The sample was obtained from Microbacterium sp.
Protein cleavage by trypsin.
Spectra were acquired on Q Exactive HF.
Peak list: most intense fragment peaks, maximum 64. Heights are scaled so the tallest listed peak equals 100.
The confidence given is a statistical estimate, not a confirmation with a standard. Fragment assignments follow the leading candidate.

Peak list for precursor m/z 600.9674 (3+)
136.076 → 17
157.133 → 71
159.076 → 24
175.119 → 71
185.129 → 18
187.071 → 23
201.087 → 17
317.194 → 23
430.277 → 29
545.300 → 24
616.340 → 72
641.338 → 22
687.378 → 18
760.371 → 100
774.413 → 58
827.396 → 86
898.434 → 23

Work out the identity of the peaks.
* 175.119 = y1
* 317.194 = y3
* 430.277 = y4
* 545.300 = y5
* 616.340 = y6
* 687.378 = y7
* 774.413 = y8
* 641.338 = b6
* 827.396 = b8
* 898.434 = b9
* 157.133 = int(LA-28)
* 159.076 = int(SA)
* 185.129 = int(LA)
* 187.071 = int(GE)
* 201.087 = int(EA)

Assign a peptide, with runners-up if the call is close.
GRVQEAGEAESAADLAAR
Match confidence: high
Competing matches: none

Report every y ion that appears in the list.
y1, y3, y4, y5, y6, y7 and y8.

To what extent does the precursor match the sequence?
Computed m/z 600.9660, giving +2.3 ppm error.

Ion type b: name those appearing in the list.
b6, b8 and b9.

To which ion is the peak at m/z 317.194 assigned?
The peak at m/z 317.194 belongs to y3, i.e. the last 3 residues (AAR), charge 1+.